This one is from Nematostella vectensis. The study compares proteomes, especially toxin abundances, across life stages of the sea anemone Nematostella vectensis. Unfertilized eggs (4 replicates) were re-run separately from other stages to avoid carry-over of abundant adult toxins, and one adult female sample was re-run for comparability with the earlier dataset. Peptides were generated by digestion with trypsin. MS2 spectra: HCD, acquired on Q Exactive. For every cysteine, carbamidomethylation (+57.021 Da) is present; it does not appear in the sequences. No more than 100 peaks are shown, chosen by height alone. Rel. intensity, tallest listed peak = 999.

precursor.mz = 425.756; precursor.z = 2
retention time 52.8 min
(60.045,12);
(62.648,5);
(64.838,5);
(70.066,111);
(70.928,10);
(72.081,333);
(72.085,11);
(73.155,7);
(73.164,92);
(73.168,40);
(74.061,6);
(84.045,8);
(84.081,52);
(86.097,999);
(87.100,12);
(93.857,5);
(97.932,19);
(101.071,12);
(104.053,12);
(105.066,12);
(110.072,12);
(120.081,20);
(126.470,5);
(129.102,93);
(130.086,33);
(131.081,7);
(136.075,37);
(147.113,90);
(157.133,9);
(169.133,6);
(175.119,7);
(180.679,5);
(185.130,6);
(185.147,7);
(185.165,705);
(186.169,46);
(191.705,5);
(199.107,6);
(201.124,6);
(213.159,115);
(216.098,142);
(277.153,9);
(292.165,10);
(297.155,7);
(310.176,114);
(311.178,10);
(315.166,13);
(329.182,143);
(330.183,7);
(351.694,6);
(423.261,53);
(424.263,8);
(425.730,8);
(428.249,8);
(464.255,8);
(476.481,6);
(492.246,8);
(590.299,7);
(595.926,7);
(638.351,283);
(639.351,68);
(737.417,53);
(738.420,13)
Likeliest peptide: LVSQLYK 0.98
Mods: none | Chemical formula: C40H67N9O11 | Calculated monoisotopic mass: 849.4960 Da | Explained intensity: 88% | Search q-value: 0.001 | Protein: Citrate synthase (NEMVEDRAFT_v1g82156, A7RI62) | Neutral mass: 849.497 Da
Matched peaks: y1 147.113, y2 310.176, y3 423.261, y5 638.351, y6 737.417, b2 213.159, b4 428.249, y1-H2O 129.102, y1-NH3 130.086, y2-H2O 292.165, a2 185.165, internal SQ 216.098, internal LY 277.153, internal VSQ-H2O 297.155, internal VSQ 315.166, internal SQL 329.182, internal SQLY 492.246, S immonium 60.045, V immonium 72.081, Q-NH3 immonium 84.045, K-NH3 immonium 84.081, L/I immonium 86.097, Q immonium 101.071, Y immonium 136.075, L/I immonium 13C 87.100, a2 13C 186.169, y2 13C 311.178, internal SQL 13C 330.183, y3 13C 424.263, y5 13C 639.351, y6 13C 738.420